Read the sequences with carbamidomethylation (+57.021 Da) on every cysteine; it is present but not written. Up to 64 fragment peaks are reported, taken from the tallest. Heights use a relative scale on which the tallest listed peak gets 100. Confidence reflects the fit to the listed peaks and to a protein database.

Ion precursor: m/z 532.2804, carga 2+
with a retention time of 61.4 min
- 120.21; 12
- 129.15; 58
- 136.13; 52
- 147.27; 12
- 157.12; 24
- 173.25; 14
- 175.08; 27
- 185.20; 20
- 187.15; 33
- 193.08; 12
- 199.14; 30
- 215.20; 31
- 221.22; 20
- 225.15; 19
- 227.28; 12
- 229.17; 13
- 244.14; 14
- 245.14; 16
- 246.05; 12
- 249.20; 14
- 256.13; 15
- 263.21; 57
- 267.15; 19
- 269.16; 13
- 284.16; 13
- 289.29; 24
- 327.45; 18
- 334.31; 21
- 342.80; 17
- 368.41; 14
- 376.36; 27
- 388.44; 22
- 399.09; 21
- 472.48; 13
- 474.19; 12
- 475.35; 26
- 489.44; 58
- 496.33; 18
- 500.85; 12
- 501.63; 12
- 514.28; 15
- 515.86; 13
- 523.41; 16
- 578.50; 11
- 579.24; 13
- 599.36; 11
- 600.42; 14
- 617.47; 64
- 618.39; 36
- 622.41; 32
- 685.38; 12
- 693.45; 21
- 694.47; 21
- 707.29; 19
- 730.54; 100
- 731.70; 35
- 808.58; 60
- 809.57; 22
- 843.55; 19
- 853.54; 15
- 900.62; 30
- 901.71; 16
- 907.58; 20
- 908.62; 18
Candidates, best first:
1. GVVDAFSAAAR 0.99
PTMs: none
Molecular formula: C46H74N14O15
Calculated mass: 1062.5458 Da
Error: +0.4 ppm
Explained intensity: 24%
Bond coverage: 7 of 10
From protein: NADH-dependent flavin oxidoreductase, putative (DR_2190, Q9RSD4)
Measured neutral mass: 1062.546 Da
Ions assigned: {"120.21": "F immonium", "129.15": "a2+", "157.12": "b2+", "175.08": "y1+", "229.17": "y2-NH3+ or y5-H2O++", "256.13": "b3+", "388.44": "y4+", "475.35": "y5+", "523.41": "precursor-H2O++", "622.41": "y6+", "693.45": "y7+", "808.58": "y8+", "809.57": "y8+ 13C", "907.58": "y9+"}

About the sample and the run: The protease here was trypsin. Spectra were acquired by HCD fragmentation. Fragment m/z values are accurate only to about 0.5.